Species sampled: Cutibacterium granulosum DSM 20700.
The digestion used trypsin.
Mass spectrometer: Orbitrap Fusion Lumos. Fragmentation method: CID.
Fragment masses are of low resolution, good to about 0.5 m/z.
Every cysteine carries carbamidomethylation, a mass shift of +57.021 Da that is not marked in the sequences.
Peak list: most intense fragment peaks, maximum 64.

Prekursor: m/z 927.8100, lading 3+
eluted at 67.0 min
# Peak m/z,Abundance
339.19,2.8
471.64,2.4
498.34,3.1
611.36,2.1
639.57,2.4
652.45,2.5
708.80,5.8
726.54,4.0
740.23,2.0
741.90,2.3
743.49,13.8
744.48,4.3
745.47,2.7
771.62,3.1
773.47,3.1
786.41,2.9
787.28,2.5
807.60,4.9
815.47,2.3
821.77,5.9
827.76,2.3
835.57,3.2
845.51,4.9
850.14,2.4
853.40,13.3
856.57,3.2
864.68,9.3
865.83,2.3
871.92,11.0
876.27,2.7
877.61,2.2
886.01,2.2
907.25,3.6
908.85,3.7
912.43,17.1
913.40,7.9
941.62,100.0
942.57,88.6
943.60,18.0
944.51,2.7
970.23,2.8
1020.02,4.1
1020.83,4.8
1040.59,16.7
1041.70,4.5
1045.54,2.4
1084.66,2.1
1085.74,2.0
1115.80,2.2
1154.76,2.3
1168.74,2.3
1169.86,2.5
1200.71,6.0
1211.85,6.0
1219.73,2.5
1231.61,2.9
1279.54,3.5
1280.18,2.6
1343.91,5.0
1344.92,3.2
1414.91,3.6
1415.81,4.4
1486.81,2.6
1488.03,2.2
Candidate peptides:
1) GLEYLTHSAEELAAQQVPTPSDVVAR (0.90)
Molecular formula: C121H193N33O42; Theoretical neutral mass: 2780.3981 Da; Intensity explained: 40%; Bond coverage: 7 of 25; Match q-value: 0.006
Explained peaks:
m/z 743.49: y7
m/z 744.48: y7 isotope
m/z 807.60: b15^2+
m/z 871.92: b16^2+
m/z 912.43: b17-18^2+ or b17-17^2+
m/z 941.62: y9
m/z 1040.59: y10
m/z 1041.70: y10 isotope
m/z 1168.74: y11
m/z 1169.86: b22^2+
m/z 1343.91: b12
m/z 1344.92: b12 isotope
m/z 1414.91: b13